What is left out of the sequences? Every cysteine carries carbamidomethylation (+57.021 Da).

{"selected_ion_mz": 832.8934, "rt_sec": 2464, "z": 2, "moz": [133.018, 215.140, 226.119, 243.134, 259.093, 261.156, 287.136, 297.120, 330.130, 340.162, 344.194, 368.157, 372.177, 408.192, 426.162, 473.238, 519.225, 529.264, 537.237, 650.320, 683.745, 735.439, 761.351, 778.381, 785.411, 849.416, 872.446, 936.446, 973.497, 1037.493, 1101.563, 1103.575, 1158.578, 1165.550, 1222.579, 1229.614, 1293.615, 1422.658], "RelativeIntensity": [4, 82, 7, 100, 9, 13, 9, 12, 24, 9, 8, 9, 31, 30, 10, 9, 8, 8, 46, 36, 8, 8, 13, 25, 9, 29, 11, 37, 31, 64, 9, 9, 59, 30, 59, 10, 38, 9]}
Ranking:
1. LEEAGGATSAQIEM[Oxidation]NK	0.99
PTMs: oxidation on M14 | Molecular formula: C67H113N19O28S | Precursor error: -0.0 ppm | Intensity explained: 90% | Bond coverage: 12 of 15 | Precursor neutral mass: 1663.772 Da | Order not shown by the fragments: L1-E2, G6-A7, N15-K16
Fragment assignments:
m/z 243.134: b2
m/z 215.140: a2
m/z 1037.493: y9
m/z 1158.578: y12-CH4SO
m/z 1222.579: y12
m/z 537.237: y4
m/z 1293.615: y13
m/z 936.446: y8
m/z 650.320: y5
m/z 372.177: b3
m/z 973.497: y9-CH4SO
m/z 408.192: y3
m/z 1165.550: y11
m/z 849.416: y7
m/z 778.381: y6
m/z 330.130: internal EEA
m/z 761.351: y6-NH3
m/z 261.156: y2
m/z 872.446: y8-CH4SO
m/z 1229.614: y13-CH4SO
m/z 1422.658: y14
m/z 259.093: internal EE
m/z 1101.563: y11-CH4SO
m/z 473.238: y4-CH4SO
m/z 287.136: internal SAQ
m/z 519.225: y4-H2O
m/z 344.194: y3-CH4SO

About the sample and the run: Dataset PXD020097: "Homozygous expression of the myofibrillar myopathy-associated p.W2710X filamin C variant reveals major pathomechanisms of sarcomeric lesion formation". Sample organism: Mus musculus. Recorded for this sample: material: soleus muscle fiber sarcoplasm, laser-microdissected; extract: tryptic digest. Protease: trypsin. Instrument | Q Exactive.